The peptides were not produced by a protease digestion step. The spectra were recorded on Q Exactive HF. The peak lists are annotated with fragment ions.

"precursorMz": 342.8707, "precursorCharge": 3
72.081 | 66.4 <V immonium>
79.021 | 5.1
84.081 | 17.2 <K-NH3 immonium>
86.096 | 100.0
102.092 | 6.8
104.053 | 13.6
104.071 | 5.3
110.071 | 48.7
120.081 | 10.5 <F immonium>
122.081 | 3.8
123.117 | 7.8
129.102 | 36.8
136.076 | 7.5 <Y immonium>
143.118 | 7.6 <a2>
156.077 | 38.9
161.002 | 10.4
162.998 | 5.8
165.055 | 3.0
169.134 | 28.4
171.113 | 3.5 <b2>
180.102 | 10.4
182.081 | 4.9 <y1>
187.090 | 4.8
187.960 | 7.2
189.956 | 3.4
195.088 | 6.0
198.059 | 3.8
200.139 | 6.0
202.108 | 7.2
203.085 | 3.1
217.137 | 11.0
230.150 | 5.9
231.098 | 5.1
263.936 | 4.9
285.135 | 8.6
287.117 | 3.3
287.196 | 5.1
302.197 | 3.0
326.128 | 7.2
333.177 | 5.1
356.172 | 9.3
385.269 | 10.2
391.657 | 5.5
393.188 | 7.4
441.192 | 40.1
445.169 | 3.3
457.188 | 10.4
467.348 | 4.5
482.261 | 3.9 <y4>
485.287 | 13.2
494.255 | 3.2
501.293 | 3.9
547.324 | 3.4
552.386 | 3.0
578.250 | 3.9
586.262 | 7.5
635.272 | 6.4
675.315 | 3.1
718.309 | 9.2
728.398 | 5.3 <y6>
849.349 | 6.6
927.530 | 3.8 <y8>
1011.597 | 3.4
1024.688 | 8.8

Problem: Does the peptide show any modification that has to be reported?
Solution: Nope.

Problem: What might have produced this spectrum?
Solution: VAKFVTKAY
Match confidence: 0.98

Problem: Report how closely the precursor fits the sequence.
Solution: -0.7 ppm, based on a calculated m/z of 342.8709.